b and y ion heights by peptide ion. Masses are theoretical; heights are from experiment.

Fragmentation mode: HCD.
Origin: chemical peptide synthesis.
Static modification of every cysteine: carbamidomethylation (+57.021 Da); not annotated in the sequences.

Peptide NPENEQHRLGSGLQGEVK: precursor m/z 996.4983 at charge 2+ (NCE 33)
* [873.911,1.000] b16++
* [432.245,0.615] y4
* [939.477,0.583] y17++
* [246.181,0.475] y2
* [923.446,0.469] b17++
* [1005.450,0.361] b8
* [826.429,0.352] y15++
* [147.113,0.349] y1
* [1280.707,0.334] y12
* [341.146,0.332] b3
* [212.103,0.310] b2
* [809.390,0.296] b15++
* [1143.648,0.271] y11
* [584.231,0.223] b5
* [560.304,0.219] y5
* [780.879,0.212] b14++
* [1651.851,0.178] y15
* [716.850,0.175] b13++
* [1408.766,0.174] y13
* [890.950,0.166] y16++
* [1432.693,0.162] b13
* [455.188,0.147] b4
* [849.349,0.146] b7
* [1118.534,0.146] b9
* [660.308,0.144] b12++
* [1560.751,0.135] b14
* [730.409,0.124] y7
* [375.224,0.099] y3
* [712.290,0.098] b6
* [1319.609,0.094] b12
* [1537.808,0.090] y14
* [1746.815,0.082] b16
* [1175.555,0.076] b10
* [769.408,0.068] y14++
* [640.857,0.060] y12++
* [1780.894,0.057] y16
* [673.388,0.056] y6
* [1617.773,0.049] b15
* [704.886,0.047] y13++
* [588.281,0.031] b10++

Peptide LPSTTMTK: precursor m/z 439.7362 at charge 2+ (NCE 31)
* [383.194,1.000] y7++
* [668.328,0.479] y6
* [765.381,0.338] y7
* [581.296,0.129] y5
* [147.113,0.110] y1
* [248.160,0.076] y2
* [480.249,0.063] y4
* [211.144,0.059] b2
* [379.201,0.044] y3
* [298.176,0.004] b3

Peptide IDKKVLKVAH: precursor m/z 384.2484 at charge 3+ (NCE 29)
* [519.327,1.000] y9++
* [156.077,0.662] y1
* [461.813,0.553] y8++
* [227.114,0.292] y2
* [666.430,0.266] y6
* [567.361,0.244] y5
* [454.277,0.219] y4
* [326.182,0.210] y3
* [794.525,0.195] y7
* [397.766,0.177] y7++
* [584.377,0.120] b5
* [229.118,0.115] b2
* [462.816,0.052] b8++
* [284.184,0.041] y5++
* [413.281,0.028] b7++
* [485.308,0.026] b4
* [227.642,0.025] y4++
* [333.719,0.021] y6++
* [498.334,0.016] b9++
* [697.461,0.014] b6
* [292.692,0.012] b5++
* [349.234,0.010] b6++
* [357.213,0.009] b3

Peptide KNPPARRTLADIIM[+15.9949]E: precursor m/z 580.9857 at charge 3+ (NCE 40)
* [610.847,1.000] b11++
* [667.389,0.197] b12++
* [295.096,0.091] y2
* [723.931,0.076] b13++
* [148.060,0.073] y1
* [243.145,0.018] b2
* [553.333,0.013] b10++
* [749.906,0.010] y13++
* [797.448,0.004] b14++
* [517.815,0.004] b9++
* [806.927,0.003] y14++
* [408.180,0.003] y3
* [340.198,0.002] b3
* [461.272,0.002] b8++

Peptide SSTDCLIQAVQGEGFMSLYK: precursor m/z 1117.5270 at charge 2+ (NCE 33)
* [1031.487,1.000] y9
* [845.423,0.655] y7
* [664.261,0.626] b6
* [1329.651,0.518] y12
* [510.292,0.493] y4
* [1457.709,0.467] y13
* [641.333,0.463] y5
* [310.176,0.453] y2
* [1159.545,0.396] y10
* [391.146,0.373] b4
* [1258.614,0.371] y11
* [777.345,0.214] b7
* [976.440,0.183] b9
* [788.401,0.166] y6
* [551.177,0.159] b5
* [147.113,0.155] y1
* [423.260,0.111] y3

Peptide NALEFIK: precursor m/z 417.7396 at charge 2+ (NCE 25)
* [649.392,1.000] y5
* [536.308,0.647] y4
* [186.087,0.334] b2
* [720.429,0.278] y6
* [147.113,0.266] y1
* [407.265,0.215] y3
* [260.197,0.132] y2
* [299.171,0.100] b3
* [325.200,0.043] y5++
* [360.718,0.019] y6++
* [575.282,0.016] b5
* [428.214,0.011] b4
* [688.366,0.007] b6

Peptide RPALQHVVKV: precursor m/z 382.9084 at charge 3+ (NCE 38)
* [566.341,1.000] b5
* [325.198,0.422] b3
* [438.282,0.385] b4
* [703.400,0.322] b6
* [352.204,0.305] b6++
* [246.181,0.234] y2
* [118.086,0.140] y1
* [254.161,0.066] b2
* [345.250,0.060] y3
* [401.738,0.046] b7++
* [283.674,0.026] b5++
* [444.318,0.018] y4
* [901.537,0.010] b8
* [581.377,0.009] y5
* [291.192,0.008] y5++
* [219.645,0.008] b4++

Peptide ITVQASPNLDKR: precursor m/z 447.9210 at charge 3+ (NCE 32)
* [303.214,1.000] y2
* [742.421,0.793] y6
* [900.490,0.715] y8
* [371.714,0.610] y6++
* [829.453,0.478] y7
* [215.139,0.318] b2
* [175.119,0.229] y1
* [415.230,0.200] y7++
* [514.778,0.179] y9++
* [1028.548,0.173] y9
* [645.368,0.148] y5
* [418.241,0.135] y3
* [450.749,0.135] y8++
* [531.325,0.110] y4
* [564.312,0.095] y10++
* [614.836,0.062] y11++
* [811.431,0.030] b8
* [323.188,0.030] y5++
* [513.303,0.010] b5
* [600.335,0.008] b6

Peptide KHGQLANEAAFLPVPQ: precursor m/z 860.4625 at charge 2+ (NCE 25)
* [244.129,1.000] y2
* [147.076,0.255] y1
* [1280.675,0.180] b12
* [440.250,0.177] y4
* [738.902,0.176] b14++
* [1476.796,0.170] b14
* [640.841,0.138] b12++
* [689.367,0.112] b13++
* [584.299,0.064] b11++
* [1167.591,0.056] b11
* [553.334,0.043] y5
* [510.765,0.021] b10++
* [878.448,0.021] b8
* [1020.522,0.020] b10